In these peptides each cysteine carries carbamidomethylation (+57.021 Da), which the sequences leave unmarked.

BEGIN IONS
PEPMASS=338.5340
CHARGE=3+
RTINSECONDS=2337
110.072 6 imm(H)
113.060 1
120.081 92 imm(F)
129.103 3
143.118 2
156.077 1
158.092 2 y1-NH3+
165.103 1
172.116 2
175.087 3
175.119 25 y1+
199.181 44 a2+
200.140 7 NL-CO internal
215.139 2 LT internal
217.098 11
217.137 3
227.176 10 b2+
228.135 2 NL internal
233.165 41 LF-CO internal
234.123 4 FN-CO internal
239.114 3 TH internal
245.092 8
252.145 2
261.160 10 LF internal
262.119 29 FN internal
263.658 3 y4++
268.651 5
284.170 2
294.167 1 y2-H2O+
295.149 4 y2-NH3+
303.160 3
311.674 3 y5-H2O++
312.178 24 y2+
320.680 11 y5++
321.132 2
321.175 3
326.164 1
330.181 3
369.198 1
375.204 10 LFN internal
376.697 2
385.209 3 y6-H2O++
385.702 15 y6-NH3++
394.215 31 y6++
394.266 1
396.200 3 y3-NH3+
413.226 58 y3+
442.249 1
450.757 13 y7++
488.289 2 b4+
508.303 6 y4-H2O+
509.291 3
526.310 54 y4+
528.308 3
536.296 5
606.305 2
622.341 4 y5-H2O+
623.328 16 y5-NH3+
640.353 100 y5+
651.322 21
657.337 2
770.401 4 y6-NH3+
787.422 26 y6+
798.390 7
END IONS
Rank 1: ILFNLTHR (99%)
PTMs: none | Precursor mass error: -1.6 ppm | Explained intensity: 86% | Bonds covered: 7 of 7 | Protein's organism: Homo sapiens | Measured neutral mass: 1012.580 Da | Residues whose order the peaks leave open: none

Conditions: The origin of the sample is Homo sapiens. Fragmentation mode: HCD.